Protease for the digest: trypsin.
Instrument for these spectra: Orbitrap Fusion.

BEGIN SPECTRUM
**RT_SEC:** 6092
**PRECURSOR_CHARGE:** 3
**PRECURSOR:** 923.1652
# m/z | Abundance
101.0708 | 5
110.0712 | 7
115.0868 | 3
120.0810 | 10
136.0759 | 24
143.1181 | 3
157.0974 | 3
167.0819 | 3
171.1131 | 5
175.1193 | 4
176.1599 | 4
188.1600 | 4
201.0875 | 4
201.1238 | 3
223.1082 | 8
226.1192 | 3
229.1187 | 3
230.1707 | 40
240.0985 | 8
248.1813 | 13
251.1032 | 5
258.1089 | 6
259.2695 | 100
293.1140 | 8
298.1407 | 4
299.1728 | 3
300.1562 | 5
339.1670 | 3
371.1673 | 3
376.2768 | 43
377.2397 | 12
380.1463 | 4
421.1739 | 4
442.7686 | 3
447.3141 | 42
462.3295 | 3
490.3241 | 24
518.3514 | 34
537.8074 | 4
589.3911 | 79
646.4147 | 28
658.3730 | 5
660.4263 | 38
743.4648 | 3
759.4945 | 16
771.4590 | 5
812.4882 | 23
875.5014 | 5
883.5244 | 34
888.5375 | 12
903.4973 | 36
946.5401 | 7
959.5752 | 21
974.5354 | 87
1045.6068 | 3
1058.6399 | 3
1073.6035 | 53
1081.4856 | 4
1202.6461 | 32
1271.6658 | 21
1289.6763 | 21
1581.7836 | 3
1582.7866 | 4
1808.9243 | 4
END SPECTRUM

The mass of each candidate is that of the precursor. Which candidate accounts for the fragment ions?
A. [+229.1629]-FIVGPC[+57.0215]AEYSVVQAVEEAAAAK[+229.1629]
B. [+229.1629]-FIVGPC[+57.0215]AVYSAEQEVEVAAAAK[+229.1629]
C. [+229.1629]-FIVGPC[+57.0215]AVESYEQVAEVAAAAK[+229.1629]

C, peptide [+229.1629]-FIVGPC[+57.0215]AVESYEQVAEVAAAAK[+229.1629].

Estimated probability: 0.99
Ion assignments: y1+ at 376.2768 | y2+ at 447.3141 | y3+ at 518.3514 | y5+ at 660.4263 | y6+ at 759.4945 | y7+ at 888.5375 | y8+ at 959.5752 | y9+ at 1058.6399 | y11++ at 658.3730 | b1+ at 377.2397 | b2+ at 490.3241 | b3+ at 589.3911 | b4+ at 646.4147 | b5+ at 743.4648 | b6+ at 903.4973 | b7+ at 974.5354 | b8+ at 1073.6035 | b9+ at 1202.6461 | b10+ at 1289.6763 | b12+ at 1581.7836 | b14+ at 1808.9243 | b10-H2O+ at 1271.6658 | a2+ at 462.3295 | a6+ at 875.5014 | a7+ at 946.5401 | a8+ at 1045.6068 | int AV-CO at 143.1181 | int VG at 157.0974 | int AV at 171.1131 | int AE at 201.0875 | int VE-CO at 201.1238 | int SY-CO at 223.1082 | int VE at 229.1187 | int EQ-H2O at 240.0985 | int SY at 251.1032 | int EQ at 258.1089 | int YE at 293.1140 | int QVA at 299.1728 | int AVE at 300.1562 | int ESY at 380.1463 | int YEQ at 421.1739 | imm Q at 101.0708 | imm F at 120.0810 | imm Y at 136.0759 | tag ion at 230.1707 | b12+ isotope at 1582.7866